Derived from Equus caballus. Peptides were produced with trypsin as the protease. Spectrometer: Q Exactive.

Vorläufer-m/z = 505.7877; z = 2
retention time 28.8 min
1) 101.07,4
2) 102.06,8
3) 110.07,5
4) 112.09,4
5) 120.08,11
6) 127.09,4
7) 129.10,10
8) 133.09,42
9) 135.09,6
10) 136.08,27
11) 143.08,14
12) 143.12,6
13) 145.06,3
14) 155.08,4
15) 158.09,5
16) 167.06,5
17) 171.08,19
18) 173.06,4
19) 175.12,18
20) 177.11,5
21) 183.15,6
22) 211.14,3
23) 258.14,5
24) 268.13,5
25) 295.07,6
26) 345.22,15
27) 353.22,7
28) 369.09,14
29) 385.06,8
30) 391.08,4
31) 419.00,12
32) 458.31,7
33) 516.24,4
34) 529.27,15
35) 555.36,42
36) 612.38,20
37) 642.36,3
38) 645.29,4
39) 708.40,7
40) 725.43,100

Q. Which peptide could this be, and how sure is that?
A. DGIP[Oxidation]GPLGLR (high)

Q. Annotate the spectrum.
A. 112.09 is immonium R-17 | 127.09 is internal-GP-28 | 143.08 is internal-P[Oxidation]G-28 | 145.06 is a(2) | 155.08 is internal-GP | 158.09 is y(1)-17 | 171.08 is internal-P[Oxidation]G | 173.06 is b(2) | 175.12 is y(1) | 183.15 is internal-PL-28 | 211.14 is internal-PL | 258.14 is a(3) | 268.13 is b(3)-18 | 345.22 is y(3) | 458.31 is y(4) | 555.36 is y(5) | 612.38 is y(6) | 708.40 is y(7)-17 | 725.43 is y(7)

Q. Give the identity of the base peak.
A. m/z 725.43, ion y(7), the last 7 residues (PGPLGLR), charge 1+.

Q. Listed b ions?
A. b2.

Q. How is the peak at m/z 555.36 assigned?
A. m/z: 555.36 | Ion: y(5) | Description: the last 5 residues (PLGLR), charge 1+